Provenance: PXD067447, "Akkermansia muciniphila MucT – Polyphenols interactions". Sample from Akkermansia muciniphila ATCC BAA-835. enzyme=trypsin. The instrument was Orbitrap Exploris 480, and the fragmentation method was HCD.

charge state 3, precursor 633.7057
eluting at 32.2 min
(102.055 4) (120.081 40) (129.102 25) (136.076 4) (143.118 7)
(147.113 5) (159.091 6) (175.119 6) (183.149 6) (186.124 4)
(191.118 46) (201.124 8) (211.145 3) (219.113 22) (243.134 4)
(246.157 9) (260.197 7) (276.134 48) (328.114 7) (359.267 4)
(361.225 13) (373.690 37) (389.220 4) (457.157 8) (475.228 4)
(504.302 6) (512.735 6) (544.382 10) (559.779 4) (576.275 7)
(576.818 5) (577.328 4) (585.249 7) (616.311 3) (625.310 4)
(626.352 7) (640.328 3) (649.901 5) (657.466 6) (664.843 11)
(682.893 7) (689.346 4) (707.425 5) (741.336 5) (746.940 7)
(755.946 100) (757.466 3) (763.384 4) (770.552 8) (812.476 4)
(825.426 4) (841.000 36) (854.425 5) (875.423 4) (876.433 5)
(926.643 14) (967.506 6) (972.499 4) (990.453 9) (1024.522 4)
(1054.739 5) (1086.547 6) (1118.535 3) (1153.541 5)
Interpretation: AFGLPDDEKGVLIGKVLK
Probability correct: 0.99
Mods: none | Explained intensity: 66% | Bonds covered: 13 of 17 | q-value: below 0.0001 | Source protein: 2-alkenal reductase (Amuc_0669, B2UPX1) | Residues: 271-288 | Observed mass: 1898.095 Da | Stretches of unproven order: A1-F2, D7-E8, G10-V11, G14-K15
Peaks accounted for: 147.113 -> y1, 260.197 -> y2, 359.267 -> y3, 544.382 -> y5, 657.466 -> y6, 770.552 -> y7, 926.643 -> y9, 1054.739 -> y10, 649.901 -> y12²⁺, 707.425 -> y13²⁺, 755.946 -> y14²⁺, 841.000 -> y16²⁺, 219.113 -> b2, 276.134 -> b3, 389.220 -> b4, 129.102 -> y1-H2O, 746.940 -> y14-H2O²⁺, 191.118 -> a2, 361.225 -> a4, 183.149 -> internal LP-CO, 186.124 -> internal KG, 211.145 -> internal LP, 328.114 -> internal PDD, 457.157 -> internal PDDE, 585.249 -> internal PDDEK, 102.055 -> immonium E, 120.081 -> immonium F
Apparently also in the isolation window: EVLMRVDFNVPLKDGEITNDAR, charge 4, m/z 633.58; its peaks: 175.119 -> y1, 246.157 -> y2, 475.228 -> y4, 576.275 -> y5, 875.423 -> y8, 990.453 -> y9